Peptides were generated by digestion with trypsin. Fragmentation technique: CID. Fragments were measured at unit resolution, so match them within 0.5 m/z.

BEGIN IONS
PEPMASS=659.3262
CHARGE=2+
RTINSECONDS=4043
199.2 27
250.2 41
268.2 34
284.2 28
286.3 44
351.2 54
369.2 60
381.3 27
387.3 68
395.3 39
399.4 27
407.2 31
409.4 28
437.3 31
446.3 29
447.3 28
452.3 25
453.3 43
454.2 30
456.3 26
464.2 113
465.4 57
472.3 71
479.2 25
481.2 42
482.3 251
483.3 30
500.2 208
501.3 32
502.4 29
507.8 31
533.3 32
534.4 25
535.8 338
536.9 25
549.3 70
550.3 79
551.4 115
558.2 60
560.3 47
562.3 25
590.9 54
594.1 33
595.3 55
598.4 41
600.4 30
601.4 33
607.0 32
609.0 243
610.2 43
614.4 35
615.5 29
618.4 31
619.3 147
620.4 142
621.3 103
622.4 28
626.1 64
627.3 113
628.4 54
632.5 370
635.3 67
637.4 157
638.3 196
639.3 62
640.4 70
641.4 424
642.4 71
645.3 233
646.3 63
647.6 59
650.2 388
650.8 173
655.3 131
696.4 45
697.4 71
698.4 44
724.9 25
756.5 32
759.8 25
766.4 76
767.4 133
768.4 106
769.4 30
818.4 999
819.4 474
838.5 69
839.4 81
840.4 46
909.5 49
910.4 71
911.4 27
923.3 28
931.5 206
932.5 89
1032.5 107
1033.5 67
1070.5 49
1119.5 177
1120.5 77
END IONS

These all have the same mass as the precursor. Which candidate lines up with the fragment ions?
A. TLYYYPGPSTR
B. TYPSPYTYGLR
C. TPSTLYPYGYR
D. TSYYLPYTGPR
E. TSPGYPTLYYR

The answer is TPSTLYPYGYR, option C.

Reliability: confident
Fragment annotation:
- 395.3: y(3)+
- 558.2: y(4)+
- 655.3: y(5)+
- 818.4: y(6)+
- 931.5: y(7)+
- 1032.5: y(8)+
- 1119.5: y(9)+
- 609.0: y(10)++
- 199.2: b(2)+
- 387.3: b(4)+
- 500.2: b(5)+
- 638.3: y(5)-NH3+
- 551.4: y(9)-H2O++
- 369.2: b(4)-H2O+
- 482.3: b(5)-H2O+
- 645.3: b(6)-H2O+
- 472.3: a(5)+
- 650.2: prec-H2O++
- 483.3: b(5)-H2O+ isotope
- 501.3: b(5)+ isotope
- 639.3: y(5)-NH3+ isotope
- 646.3: b(6)-H2O+ isotope
- 819.4: y(6)+ isotope
- 932.5: y(7)+ isotope
- 1033.5: y(8)+ isotope
- 1120.5: y(9)+ isotope